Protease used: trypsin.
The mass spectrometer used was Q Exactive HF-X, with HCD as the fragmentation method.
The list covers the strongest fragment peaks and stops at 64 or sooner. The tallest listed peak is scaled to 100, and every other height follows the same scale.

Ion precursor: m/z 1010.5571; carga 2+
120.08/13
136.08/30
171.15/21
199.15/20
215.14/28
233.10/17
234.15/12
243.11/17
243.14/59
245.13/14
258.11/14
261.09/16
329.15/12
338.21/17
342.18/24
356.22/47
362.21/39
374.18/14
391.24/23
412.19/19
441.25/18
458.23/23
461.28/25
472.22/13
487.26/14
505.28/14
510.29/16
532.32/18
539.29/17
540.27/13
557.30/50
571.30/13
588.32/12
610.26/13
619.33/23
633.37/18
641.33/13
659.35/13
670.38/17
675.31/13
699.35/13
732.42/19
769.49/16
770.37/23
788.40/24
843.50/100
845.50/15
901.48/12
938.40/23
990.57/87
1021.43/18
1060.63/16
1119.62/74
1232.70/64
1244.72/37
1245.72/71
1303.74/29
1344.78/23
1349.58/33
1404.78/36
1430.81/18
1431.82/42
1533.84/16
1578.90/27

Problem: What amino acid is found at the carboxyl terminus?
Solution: K (lysine).

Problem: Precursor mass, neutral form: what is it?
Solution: 2019.100 Da, where the mass equals 2 times (m/z − 1.00728).

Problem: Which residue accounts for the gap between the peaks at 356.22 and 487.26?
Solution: gap=131.04; residue=methionine (M); residue mass=131.04

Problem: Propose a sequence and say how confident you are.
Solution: EIIMETALEFPLTAVGASK, probability 0.90

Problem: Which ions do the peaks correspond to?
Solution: 120.08 [imm F], 215.14 [a2], 233.10 [internal ME-CO], 234.15 [y2], 243.14 [b2], 245.13 [internal IM], 261.09 [internal ME], 338.21 [b3-H2O], 356.22 [b3], 362.21 [y4], 374.18 [internal IME], 461.28 [y5], 487.26 [b4], 532.32 [y6], 633.37 [y7], 699.35 [b6-H2O], 788.40 [b7], 843.50 [y9], 901.48 [b8], 990.57 [y10], 1119.62 [y11], 1232.70 [y12], 1303.74 [y13], 1404.78 [y14], 1533.84 [y15]

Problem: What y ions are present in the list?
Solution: y2, y4, y5, y6, y7, y9, y10, y11, y12, y13, y14 and y15.

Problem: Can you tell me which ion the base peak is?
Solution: Ion y9 is the peak at m/z 843.50: the last 9 residues (PLTAVGASK), charge 1+.

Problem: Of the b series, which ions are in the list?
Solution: b2, b3, b4, b7 and b8.